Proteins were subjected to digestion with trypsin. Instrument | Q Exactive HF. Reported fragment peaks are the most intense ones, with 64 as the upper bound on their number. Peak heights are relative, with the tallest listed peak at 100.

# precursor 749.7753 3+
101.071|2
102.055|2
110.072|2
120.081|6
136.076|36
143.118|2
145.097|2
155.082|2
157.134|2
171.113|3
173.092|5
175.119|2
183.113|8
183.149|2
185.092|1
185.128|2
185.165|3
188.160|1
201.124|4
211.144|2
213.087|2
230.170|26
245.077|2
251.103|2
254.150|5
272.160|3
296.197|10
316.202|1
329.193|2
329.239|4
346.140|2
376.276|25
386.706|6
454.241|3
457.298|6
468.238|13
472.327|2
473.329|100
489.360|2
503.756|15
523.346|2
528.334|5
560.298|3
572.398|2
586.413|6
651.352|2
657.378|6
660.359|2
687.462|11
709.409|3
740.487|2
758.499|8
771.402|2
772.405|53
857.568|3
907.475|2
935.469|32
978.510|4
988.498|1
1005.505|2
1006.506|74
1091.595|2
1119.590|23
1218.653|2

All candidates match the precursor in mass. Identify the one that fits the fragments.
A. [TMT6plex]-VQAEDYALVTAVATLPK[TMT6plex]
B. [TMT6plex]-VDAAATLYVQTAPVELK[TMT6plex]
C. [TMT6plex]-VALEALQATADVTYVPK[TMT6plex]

The answer is A, [TMT6plex]-VQAEDYALVTAVATLPK[TMT6plex]. Looking at matched b and y ions, we get 15 for A, 4 for B and 4 for C.

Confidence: almost certain, 99%
Fragment ions: 473.329 is y2 | 1006.506 is b7 | 772.405 is b5 | 136.076 is Y immonium | 935.469 is b6 | 230.170 is tag ion | 376.276 is y1 | 1119.590 is b8 | 687.462 is y4 | 758.499 is y5 | 183.113 is int VT-H2O | 586.413 is y3 | 657.378 is b4 | 457.298 is b2 | 254.150 is int VTA-H2O | 528.334 is b3 | 173.092 is int TA | 201.124 is int VT | 329.239 is b1 | 978.510 is a7 | 272.160 is int VTA | 857.568 is y6 | 171.113 is int AV | 143.118 is int AV-CO | 102.055 is E immonium | 740.487 is y5-H2O | 101.071 is Q immonium | 183.149 is int LP-CO | 157.134 is int AL-CO | 245.077 is int ED | 211.144 is int LP | 185.128 is int AL | 145.097 is int TA-CO | 1218.653 is b9 | 907.475 is a6 | 155.082 is int TA-H2O | 1091.595 is a8 | 988.498 is b7-H2O